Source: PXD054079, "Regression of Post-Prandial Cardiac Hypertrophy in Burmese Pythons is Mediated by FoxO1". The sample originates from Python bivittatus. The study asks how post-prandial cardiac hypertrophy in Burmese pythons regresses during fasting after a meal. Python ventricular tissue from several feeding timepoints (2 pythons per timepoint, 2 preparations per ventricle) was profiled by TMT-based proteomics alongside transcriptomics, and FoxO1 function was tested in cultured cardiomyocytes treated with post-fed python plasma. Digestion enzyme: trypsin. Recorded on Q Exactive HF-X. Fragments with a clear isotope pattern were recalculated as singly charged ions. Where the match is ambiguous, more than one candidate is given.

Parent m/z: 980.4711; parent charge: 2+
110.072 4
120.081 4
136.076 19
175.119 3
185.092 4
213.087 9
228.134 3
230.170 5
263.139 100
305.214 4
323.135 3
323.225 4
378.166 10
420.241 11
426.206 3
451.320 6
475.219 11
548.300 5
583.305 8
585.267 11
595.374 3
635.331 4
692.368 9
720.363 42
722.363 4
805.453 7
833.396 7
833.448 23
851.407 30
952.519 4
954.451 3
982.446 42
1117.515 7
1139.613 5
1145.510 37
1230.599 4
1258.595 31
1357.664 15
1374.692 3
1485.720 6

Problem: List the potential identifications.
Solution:
1. (tmtpro)-GGESSEMYLVQPDPF | confident

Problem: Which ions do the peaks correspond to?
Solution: [(263.139, "y(2)"), (378.166, "y(3)"), (475.219, "y(4)"), (548.300, "b(3)"), (635.331, "b(4)"), (722.363, "b(5)"), (851.407, "b(6)"), (982.446, "b(7)"), (1145.510, "b(8)"), (1258.595, "b(9)"), (1357.664, "b(10)"), (1485.720, "b(11)"), (585.267, "y(5)-H2O"), (833.396, "b(6)-H2O"), (954.451, "a(7)"), (1117.515, "a(8)"), (1230.599, "a(9)"), (185.092, "internal PD-CO"), (213.087, "internal PD"), (228.134, "internal VQ"), (120.081, "immonium F"), (136.076, "immonium Y"), (305.214, "intact tag")]

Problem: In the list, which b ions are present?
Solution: b3, b4, b5, b6, b7, b8, b9, b10 and b11.

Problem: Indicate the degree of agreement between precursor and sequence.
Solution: m/z calculated: 980.4701. Resulting error: +1.0 ppm.